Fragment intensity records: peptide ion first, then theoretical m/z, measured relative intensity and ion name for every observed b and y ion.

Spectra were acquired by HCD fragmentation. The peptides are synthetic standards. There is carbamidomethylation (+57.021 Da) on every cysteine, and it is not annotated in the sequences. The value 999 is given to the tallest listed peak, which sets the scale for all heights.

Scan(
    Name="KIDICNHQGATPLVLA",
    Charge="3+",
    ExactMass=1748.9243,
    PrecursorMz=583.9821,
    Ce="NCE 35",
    masses=[203.139, 242.186, 302.207, 357.213, 441.219, 470.297, 505.248, 533.759, 569.277, 619.801, 630.328, 668.327, 697.366, 724.869, 744.371, 774.404, 881.430, 1009.488, 1066.510, 1137.547, 1238.595],
    heights=[967, 44, 17, 79, 7, 40, 80, 91, 235, 999, 23, 296, 11, 947, 26, 238, 50, 24, 15, 41, 68],
    assignment=["y2", "b2", "y3", "b3", "b7²⁺", "b4", "b8²⁺", "b9²⁺", "b10²⁺", "b11²⁺", "b5", "b12²⁺", "y13²⁺", "b13²⁺", "b6", "b14²⁺", "b7", "b8", "b9", "b10", "b11"]
)

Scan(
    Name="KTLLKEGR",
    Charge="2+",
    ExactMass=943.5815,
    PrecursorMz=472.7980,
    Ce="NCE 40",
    masses=[175.119, 230.150, 232.140, 301.685, 357.231, 358.227, 361.183, 408.751, 489.278, 602.362, 715.446],
    heights=[999, 33, 176, 33, 24, 30, 114, 36, 265, 335, 317],
    assignment=["y1", "b2", "y2", "y5²⁺", "b6²⁺", "y6²⁺", "y3", "y7²⁺", "y4", "y5", "y6"]
)

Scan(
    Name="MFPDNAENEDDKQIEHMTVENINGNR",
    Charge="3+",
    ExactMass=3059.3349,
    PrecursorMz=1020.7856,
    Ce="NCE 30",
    masses=[175.119, 279.116, 346.183, 460.226, 573.310, 642.809, 687.353, 816.396, 891.949, 915.464, 949.463, 1006.976, 1016.512, 1128.519, 1147.552, 1193.040, 1228.559, 1284.611, 1285.580, 1391.620, 1413.654],
    heights=[118, 521, 523, 165, 87, 419, 425, 499, 171, 293, 420, 283, 999, 549, 588, 298, 331, 288, 656, 728, 330],
    assignment=["y1", "b2", "y3", "y4", "y5", "y11²⁺", "y6", "y7", "y15²⁺", "y8", "y16²⁺", "y17²⁺", "y9", "y19²⁺", "y10", "y20²⁺", "y21²⁺", "y11", "y22²⁺", "y24²⁺", "y12"]
)

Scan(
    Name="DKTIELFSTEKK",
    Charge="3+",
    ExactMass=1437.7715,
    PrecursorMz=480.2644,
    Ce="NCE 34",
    masses=[138.108, 147.113, 173.092, 244.129, 253.153, 275.208, 294.155, 296.669, 345.177, 350.697, 370.203, 404.250, 424.232, 426.745, 458.261, 467.748, 491.266, 505.298, 547.808, 587.304, 592.330, 598.332, 662.380, 700.388, 739.398, 847.456, 852.483, 981.525, 1094.609],
    heights=[23, 269, 5, 252, 71, 606, 90, 258, 178, 21, 297, 140, 15, 64, 210, 6, 42, 310, 38, 436, 999, 94, 5, 301, 431, 27, 102, 115, 4],
    assignment=["y2²⁺", "y1", "b3²⁺", "b2", "y4²⁺", "y2", "b5²⁺", "y5²⁺", "b3", "b6²⁺", "y6²⁺", "y3", "b7²⁺", "y7²⁺", "b4", "b8²⁺", "y8²⁺", "y4", "y9²⁺", "b5", "y5", "y10²⁺", "y11²⁺", "b6", "y6", "b7", "y7", "y8", "y9"]
)

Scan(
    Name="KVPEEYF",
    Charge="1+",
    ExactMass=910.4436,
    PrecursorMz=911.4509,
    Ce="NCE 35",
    masses=[166.086, 228.171, 325.223, 329.150, 454.266, 458.192, 583.309, 587.235, 684.288, 746.372, 783.356],
    heights=[433, 72, 17, 337, 30, 115, 44, 41, 999, 31, 74],
    assignment=["y1", "b2", "b3", "y2", "b4", "y3", "b5", "y4", "y5", "b6", "y6"]
)

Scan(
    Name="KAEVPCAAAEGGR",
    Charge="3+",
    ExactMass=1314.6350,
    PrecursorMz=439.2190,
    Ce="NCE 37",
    masses=[175.119, 200.139, 232.140, 245.124, 263.155, 289.162, 329.182, 343.171, 418.204, 428.250, 444.703, 489.242, 525.303, 560.279, 631.316, 685.334, 756.371, 791.346, 827.408],
    heights=[248, 67, 55, 11, 27, 795, 111, 23, 579, 977, 14, 999, 156, 663, 426, 194, 190, 97, 35],
    assignment=["y1", "b2", "y2", "y5²⁺", "b5²⁺", "y3", "b3", "b6²⁺", "y4", "b4", "y9²⁺", "y5", "b5", "y6", "y7", "b6", "b7", "y8", "b8"]
)

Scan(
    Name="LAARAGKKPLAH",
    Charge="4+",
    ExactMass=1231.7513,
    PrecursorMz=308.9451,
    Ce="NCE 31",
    masses=[156.077, 185.128, 219.129, 227.114, 283.176, 340.198, 373.896, 412.267, 437.251, 447.288, 483.304, 524.822, 565.346, 668.420],
    heights=[999, 20, 356, 554, 53, 189, 156, 10, 567, 26, 29, 13, 29, 6],
    assignment=["y1", "b2", "y4²⁺", "y2", "y5²⁺", "y3", "y11³⁺", "b4", "y4", "b9²⁺", "b5", "y10²⁺", "y5", "b7"]
)

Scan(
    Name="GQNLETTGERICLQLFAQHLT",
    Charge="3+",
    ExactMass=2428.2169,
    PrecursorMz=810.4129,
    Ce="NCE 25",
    masses=[186.087, 300.130, 370.208, 413.214, 498.267, 542.257, 569.304, 680.320, 716.373, 736.862, 750.411, 814.932, 829.457, 843.443, 857.433, 893.967, 944.491, 957.515, 966.486, 1009.012, 1065.554, 1122.576, 1230.630],
    heights=[591, 449, 207, 215, 44, 85, 134, 51, 197, 34, 47, 55, 155, 281, 43, 260, 770, 35, 48, 999, 302, 477, 36],
    assignment=["b2", "b3", "y3", "b4", "y4", "b5", "y5", "b12²⁺", "y6", "b13²⁺", "y12²⁺", "y13²⁺", "y7", "y14²⁺", "b15²⁺", "y15²⁺", "y16²⁺", "y8", "b17²⁺", "y17²⁺", "y18²⁺", "y19²⁺", "y10"]
)

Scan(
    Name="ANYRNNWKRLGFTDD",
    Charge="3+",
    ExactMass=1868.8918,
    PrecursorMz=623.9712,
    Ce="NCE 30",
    masses=[134.045, 186.087, 249.072, 350.119, 367.172, 460.212, 497.188, 505.252, 569.288, 602.310, 619.295, 658.852, 687.363, 733.338, 760.897, 811.421, 823.394, 842.913, 868.934, 899.935, 919.417, 951.489],
    heights=[596, 169, 797, 156, 21, 34, 28, 30, 78, 220, 94, 63, 201, 282, 591, 421, 226, 162, 999, 73, 108, 170],
    assignment=["y1", "b2", "y2", "y3", "b6²⁺", "b7²⁺", "y4", "b4", "y9²⁺", "b9²⁺", "b5", "b10²⁺", "b11²⁺", "b6", "b12²⁺", "b13²⁺", "y7", "y13²⁺", "b14²⁺", "y14²⁺", "b7", "y8"]
)

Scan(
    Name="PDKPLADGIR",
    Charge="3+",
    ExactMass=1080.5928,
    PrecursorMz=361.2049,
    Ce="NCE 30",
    masses=[175.119, 213.087, 266.148, 276.163, 288.203, 311.682, 341.182, 345.224, 371.216, 435.264, 438.235, 460.251, 492.777, 531.289, 551.319, 644.373, 741.425],
    heights=[270, 102, 18, 28, 53, 18, 113, 999, 266, 42, 37, 692, 63, 746, 39, 169, 598],
    assignment=["y1", "b2", "y5²⁺", "b5²⁺", "y2", "b6²⁺", "b3", "y3", "y7²⁺", "y8²⁺", "b4", "y4", "y9²⁺", "y5", "b5", "y6", "y7"]
)

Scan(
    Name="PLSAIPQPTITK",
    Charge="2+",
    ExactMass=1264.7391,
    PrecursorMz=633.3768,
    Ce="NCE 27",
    masses=[147.113, 211.144, 248.160, 298.176, 369.213, 482.297, 559.345, 707.409, 784.456, 897.540, 968.578, 1055.609, 1168.694],
    heights=[61, 340, 54, 125, 475, 322, 123, 18, 999, 78, 66, 365, 53],
    assignment=["y1", "b2", "y2", "b3", "b4", "b5", "y5", "b7", "y7", "y8", "y9", "y10", "y11"]
)

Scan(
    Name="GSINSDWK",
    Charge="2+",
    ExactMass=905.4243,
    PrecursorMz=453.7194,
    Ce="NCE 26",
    masses=[145.061, 147.113, 258.145, 325.151, 333.192, 372.188, 381.693, 425.209, 448.219, 535.251, 574.247, 649.294, 762.378],
    heights=[96, 56, 18, 4, 328, 16, 137, 21, 61, 270, 3, 999, 292],
    assignment=["b2", "y1", "b3", "y5²⁺", "y2", "b4", "y6²⁺", "y7²⁺", "y3", "y4", "b6", "y5", "y6"]
)